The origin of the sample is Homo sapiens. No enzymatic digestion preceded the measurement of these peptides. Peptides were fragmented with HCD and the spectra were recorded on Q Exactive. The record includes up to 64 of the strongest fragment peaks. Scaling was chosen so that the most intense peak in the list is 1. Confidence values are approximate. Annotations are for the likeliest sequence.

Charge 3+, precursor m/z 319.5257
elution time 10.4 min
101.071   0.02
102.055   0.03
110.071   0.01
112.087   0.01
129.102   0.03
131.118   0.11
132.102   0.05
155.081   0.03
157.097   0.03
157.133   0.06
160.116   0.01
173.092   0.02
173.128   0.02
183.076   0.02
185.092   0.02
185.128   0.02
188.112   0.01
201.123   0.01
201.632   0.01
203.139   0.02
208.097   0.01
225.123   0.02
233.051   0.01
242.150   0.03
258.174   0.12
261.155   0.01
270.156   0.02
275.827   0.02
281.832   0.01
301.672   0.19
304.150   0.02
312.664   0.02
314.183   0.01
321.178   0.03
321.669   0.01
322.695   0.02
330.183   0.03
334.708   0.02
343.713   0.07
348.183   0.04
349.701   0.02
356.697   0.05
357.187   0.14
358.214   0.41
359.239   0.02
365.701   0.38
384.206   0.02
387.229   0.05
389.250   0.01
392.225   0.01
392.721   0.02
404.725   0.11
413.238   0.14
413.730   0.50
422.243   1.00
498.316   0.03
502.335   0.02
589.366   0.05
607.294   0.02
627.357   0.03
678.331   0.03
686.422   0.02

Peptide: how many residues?
Length: 8 residues.

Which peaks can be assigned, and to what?
- y1 +L, 132.102
- y2 +A, 203.139
- y3 +R, 359.239
- y4++ +R, 258.174
- y5++ +E, 322.695
- y6++ +A, 358.214
- y7++ +Q, 422.243
- y7+++, 281.832
- b2 +LQ, 242.150
- b7++, 413.238
- y2-H2O, 185.128
- y4-NH3, 498.316
- y5-NH3, 627.357
- y5-NH3++, 314.183
- y6-NH3++, 349.701
- y7-NH3++, 413.730
- b2-NH3, 225.123
- b7-NH3++, 404.725
- AER internal, 357.187
- Q immonium, 101.071
- E immonium, 102.055
- R-NH3 immonium, 112.087

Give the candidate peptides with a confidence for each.
LQAERRAL (99%)